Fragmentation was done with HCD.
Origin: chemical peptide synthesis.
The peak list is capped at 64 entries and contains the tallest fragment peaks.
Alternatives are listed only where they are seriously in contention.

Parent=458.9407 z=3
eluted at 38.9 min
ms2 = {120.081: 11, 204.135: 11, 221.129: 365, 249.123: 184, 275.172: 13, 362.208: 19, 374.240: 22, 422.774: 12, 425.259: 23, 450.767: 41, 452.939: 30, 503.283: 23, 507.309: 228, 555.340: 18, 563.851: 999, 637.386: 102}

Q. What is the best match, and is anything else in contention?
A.
#1 TFILRQLEVAGK (confidence 99%)

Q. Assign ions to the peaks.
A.
y10^2+: 563.851
a2: 221.129
y9^2+: 507.309
b2: 249.123
y11^2+: 637.386
y8^2+: 450.767
precursor-H2O^3+: 452.939
y11^3+: 425.259
y5: 503.283
y4: 374.240
b3: 362.208
y10-NH3^2+: 555.340
y3: 275.172
imm F: 120.081
y2: 204.135